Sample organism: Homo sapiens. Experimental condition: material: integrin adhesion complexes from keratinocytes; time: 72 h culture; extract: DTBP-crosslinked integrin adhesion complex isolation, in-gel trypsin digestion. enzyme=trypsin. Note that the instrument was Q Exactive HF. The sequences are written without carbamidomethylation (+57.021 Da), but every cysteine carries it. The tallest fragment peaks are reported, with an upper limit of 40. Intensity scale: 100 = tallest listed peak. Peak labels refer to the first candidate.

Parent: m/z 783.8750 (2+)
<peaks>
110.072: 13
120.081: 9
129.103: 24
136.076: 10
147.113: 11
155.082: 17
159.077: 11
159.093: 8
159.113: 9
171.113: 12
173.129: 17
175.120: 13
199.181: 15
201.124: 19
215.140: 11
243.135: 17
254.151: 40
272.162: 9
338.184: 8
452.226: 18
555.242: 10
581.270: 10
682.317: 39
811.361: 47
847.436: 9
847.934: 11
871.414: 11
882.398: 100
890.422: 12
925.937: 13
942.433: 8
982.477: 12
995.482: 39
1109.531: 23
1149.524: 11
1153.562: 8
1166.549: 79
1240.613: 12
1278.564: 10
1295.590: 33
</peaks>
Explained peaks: y2 = 338.184 | y3 = 452.226 | y4 = 581.270 | y5 = 682.317 | y6 = 811.361 | y7 = 882.398 | y8 = 995.482 | y9 = 1109.531 | y10 = 1166.549 | y11 = 1295.590 | b2 = 159.077 | b3 = 272.162 | y10-NH3 = 1149.524 | y11-NH3 = 1278.564 | b3-H2O = 254.151 | b6-NH3 = 555.242 | int SL-CO = 173.129 | int SL = 201.124 | int LE-CO = 215.140 | int LE = 243.135 | immonium Y = 136.076
Plausible peptides:
1. ASLEGNLAETENRY - very strong, 99%
Modifications: none
Calculated monoisotopic mass: 1565.7322 Da
Error: +2.1 ppm
Share of listed intensity explained: 71%
Protein: Keratin, type I cytoskeletal 17 (KRT17, Q04695)
Position in protein: 322-335
Protein's organism: Homo sapiens
Specificity: one end was not made by the enzyme
Order taken from the database: A1-S2, R13-Y14